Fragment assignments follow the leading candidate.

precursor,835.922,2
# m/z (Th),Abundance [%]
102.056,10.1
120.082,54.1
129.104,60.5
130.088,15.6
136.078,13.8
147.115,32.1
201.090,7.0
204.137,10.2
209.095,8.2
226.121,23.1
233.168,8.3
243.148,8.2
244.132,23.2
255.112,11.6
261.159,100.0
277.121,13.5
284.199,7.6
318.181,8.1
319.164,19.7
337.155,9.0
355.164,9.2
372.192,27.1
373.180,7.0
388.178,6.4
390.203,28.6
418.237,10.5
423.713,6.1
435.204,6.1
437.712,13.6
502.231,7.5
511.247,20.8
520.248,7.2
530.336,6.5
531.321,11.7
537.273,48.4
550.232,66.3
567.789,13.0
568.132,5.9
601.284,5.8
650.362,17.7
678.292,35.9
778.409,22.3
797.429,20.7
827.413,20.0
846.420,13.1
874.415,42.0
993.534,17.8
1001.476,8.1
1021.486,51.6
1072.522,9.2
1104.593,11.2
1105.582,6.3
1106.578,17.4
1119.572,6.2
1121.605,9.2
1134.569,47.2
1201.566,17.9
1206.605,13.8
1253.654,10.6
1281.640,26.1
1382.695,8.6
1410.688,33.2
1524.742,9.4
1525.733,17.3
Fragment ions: 147.115 y1; 261.159 y2; 390.203 y3; 537.273 y4; 650.362 y5; 797.429 y6; 1121.605 y9; 778.409 y12++; 435.204 b3; 550.232 b4; 678.292 b5; 388.178 b6++; 874.415 b7; 437.712 b7++; 1021.486 b8; 511.247 b8++; 1134.569 b9; 567.789 b9++; 1281.640 b10; 1410.688 b11; 1524.742 b12; 129.104 y1-H2O; 130.088 y1-NH3; 243.148 y2-H2O; 244.132 y2-NH3; 372.192 y3-H2O; 373.180 y3-NH3; 520.248 y4-NH3; 1104.593 y9-NH3; 255.112 b2-NH3; 846.420 a7; 1106.578 a9; 1253.654 a10; 1382.695 a11; 827.413 parent-NH3++; 226.121 int QP; 277.121 int FE; 102.056 imm(E); 120.082 imm(F); 136.078 imm(Y); 1525.733 b12 iso1
First choice: DRYDQPVFLFENK
ID confidence: near certain, 99%
Formula: C77H111N19O23
Monoisotopic mass: 1669.8100 Da
Bonds covered: 11 of 12
Neutral mass: 1669.829 Da
Order not shown by the fragments: R2-Y3

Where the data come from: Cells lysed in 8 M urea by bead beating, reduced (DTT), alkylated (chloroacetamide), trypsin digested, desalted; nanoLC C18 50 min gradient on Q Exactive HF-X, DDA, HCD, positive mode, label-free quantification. enzyme=trypsin. Mass spectrometer Q Exactive HF-X, fragmentation HCD.